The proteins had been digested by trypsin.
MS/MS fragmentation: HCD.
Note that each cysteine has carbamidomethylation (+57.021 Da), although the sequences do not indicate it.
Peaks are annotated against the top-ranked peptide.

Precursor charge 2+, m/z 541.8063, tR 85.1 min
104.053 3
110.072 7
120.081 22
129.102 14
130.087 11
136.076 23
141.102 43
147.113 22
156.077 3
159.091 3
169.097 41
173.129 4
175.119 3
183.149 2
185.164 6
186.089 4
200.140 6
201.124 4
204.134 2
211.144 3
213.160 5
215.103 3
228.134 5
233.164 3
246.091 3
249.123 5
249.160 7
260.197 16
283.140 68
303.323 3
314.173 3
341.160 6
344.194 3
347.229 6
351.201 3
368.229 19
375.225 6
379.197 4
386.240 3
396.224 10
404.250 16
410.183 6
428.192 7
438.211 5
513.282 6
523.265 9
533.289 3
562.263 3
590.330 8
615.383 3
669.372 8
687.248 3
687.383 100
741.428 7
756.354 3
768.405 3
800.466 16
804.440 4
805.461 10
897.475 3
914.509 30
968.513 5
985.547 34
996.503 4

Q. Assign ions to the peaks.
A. y1 = 147.113, y2 = 260.197, y3 = 347.229, y4 = 404.250, y5 = 590.330, y6 = 687.383, y6++ = 344.194, y7 = 800.466, y8 = 914.509, y9 = 985.547, b2 = 169.097, b3 = 283.140, b4 = 396.224, y1-H2O = 129.102, y1-NH3 = 130.087, y4-H2O = 386.240, y6-H2O = 669.372, y8-NH3 = 897.475, y9-NH3 = 968.513, b4-NH3 = 379.197, a2 = 141.102, a4 = 368.229, prec-NH3++ = 533.289, int. SL-CO = 173.129, int. LP-CO = 183.149, int. AN = 186.089, int. NL-CO = 200.140, int. SL = 201.124, int. LP = 211.144, int. NL = 228.134, int. PWG = 341.160, int. PWGS = 428.192, immonium W = 159.091

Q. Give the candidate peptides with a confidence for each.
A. PANLPWGSLK
Confidence: 99%
Other possibilities: nothing close

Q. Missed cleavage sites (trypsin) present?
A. The peptide contains none.

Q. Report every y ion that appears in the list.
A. y1, y2, y3, y4, y5, y6, y7, y8 and y9.